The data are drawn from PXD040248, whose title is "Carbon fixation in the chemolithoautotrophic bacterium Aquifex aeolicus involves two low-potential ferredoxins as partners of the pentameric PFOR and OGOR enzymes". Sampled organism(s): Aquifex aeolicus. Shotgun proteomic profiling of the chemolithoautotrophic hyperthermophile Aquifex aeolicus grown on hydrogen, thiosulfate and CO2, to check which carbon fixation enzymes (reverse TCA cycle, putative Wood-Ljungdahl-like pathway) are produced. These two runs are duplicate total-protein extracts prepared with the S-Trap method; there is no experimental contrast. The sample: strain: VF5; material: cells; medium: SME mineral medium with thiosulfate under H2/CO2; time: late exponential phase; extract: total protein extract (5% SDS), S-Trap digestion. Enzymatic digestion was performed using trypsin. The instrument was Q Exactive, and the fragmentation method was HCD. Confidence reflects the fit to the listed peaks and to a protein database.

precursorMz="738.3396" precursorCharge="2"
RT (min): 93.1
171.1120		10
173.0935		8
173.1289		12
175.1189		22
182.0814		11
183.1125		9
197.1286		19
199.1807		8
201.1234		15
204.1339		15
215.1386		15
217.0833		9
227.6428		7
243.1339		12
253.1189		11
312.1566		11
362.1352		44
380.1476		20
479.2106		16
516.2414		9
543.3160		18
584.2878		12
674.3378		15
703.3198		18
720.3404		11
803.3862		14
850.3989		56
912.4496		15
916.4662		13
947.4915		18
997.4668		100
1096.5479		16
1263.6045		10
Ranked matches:
1. DTYVFFNNHYR, probability 99%
Modifications: none; Theoretical neutral mass: 1474.6630 Da; Precursor error: +1.1 ppm; Explained intensity: 50%; Bonds covered: 6 of 10; Protein: DUF72 domain-containing protein (aq_1408, O67407); Location: 235-245; Precursor neutral mass: 1474.665 Da
Ion assignments: 175.1189 [y1]; 703.3198 [y5]; 850.3989 [y6]; 997.4668 [y7]; 1096.5479 [y8]; 217.0833 [b2]; 380.1476 [b3]; 479.2106 [b4]; 362.1352 [b3-H2O]